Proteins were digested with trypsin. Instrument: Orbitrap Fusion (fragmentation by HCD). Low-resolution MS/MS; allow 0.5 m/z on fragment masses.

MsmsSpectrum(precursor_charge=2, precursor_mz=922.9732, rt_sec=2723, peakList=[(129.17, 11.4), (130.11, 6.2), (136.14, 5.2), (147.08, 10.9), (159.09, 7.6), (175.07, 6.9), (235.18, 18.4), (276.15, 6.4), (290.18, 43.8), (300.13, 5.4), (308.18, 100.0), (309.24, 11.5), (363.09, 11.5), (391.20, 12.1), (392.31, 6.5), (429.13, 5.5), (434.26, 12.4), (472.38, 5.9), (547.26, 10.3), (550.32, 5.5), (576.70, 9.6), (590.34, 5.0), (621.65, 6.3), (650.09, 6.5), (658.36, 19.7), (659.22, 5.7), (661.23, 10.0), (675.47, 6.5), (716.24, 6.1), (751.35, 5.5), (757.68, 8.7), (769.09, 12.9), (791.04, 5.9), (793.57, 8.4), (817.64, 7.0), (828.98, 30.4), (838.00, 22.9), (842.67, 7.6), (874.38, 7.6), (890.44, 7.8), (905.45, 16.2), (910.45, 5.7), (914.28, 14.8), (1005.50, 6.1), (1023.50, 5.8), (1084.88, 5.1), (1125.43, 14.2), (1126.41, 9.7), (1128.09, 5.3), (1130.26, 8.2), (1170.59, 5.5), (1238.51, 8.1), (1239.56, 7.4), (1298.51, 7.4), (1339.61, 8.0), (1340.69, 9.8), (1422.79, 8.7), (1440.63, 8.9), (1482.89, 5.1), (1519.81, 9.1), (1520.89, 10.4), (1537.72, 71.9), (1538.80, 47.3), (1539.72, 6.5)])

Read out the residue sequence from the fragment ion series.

The 2+ precursor at m/z 922.9732 corresponds to a neutral mass of 1843.932 Da.

y series | from C-terminus | start H2O + H+ (19.018):
y1 147.08: +128.06 = K/Q
y2 276.15: +129.07 = E
y3 363.09: +86.94 = S
y4 434.26: +71.17 = A
y5 547.26: +113.00 = L/I
y6 675.47: +128.21 = K/Q
y 1125.43: +449.96 = an open gap
y 1238.51: +113.08 = L/I
y 1339.61: +101.10 = T
y 1440.63: +101.02 = T
y 1537.72: +97.09 = P
Remainder from the last y ion to MH+: 307.22 = an open gap

b ladder as read from the N-terminus, with a proton (1.007) as the base:
b 308.18: +307.17 = an open gap
b 1023.50: +715.32 = an open gap
b 1170.59: +147.09 = F
b 1298.51: +127.92 = K/Q
b 1482.89: +184.38 = a gap consistent with A + L/I, or P + S
Last b -> MH+ - H2O (whole peptide): 344.04 = an open gap

Between the cleavages of b 1023.50 and y 1125.43, by the precursor mass: 302.98 = a gap consistent with F + R, or M(+15.99) + R

What the steps support is <gap 307.17>PTTL<gap 302.98>F(K/Q)LASE(K/Q); they leave the rest open. Read L as L or I.

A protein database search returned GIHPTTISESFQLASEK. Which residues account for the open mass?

GIH weighs 307.164, for the gap of 307.17.
SES weighs 303.107, for the gap of 302.98.
The peptide's calculated mass is 1843.932 Da.

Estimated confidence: 99%
Fragment annotation: {"y1+": 147.08, "y2+": 276.15, "y3+": 363.09, "y4+": 434.26, "y5+": 547.26, "y6+": 675.47, "y10+": 1125.43, "y11+": 1238.51, "y12+": 1339.61, "y13+": 1440.63, "y14+": 1537.72, "y15++": 838.00, "b3+": 308.18, "b10+": 1023.50, "b11+": 1170.59, "b12+": 1298.51, "b14+": 1482.89, "y6-NH3+": 658.36, "y14-H2O+": 1519.81, "y15-H2O++": 828.98, "b3-H2O+": 290.18, "b10-H2O+": 1005.50, "y6-NH3+ isotope": 659.22, "y10+ isotope": 1126.41, "y11+ isotope": 1239.56, "y14+ isotope": 1538.80}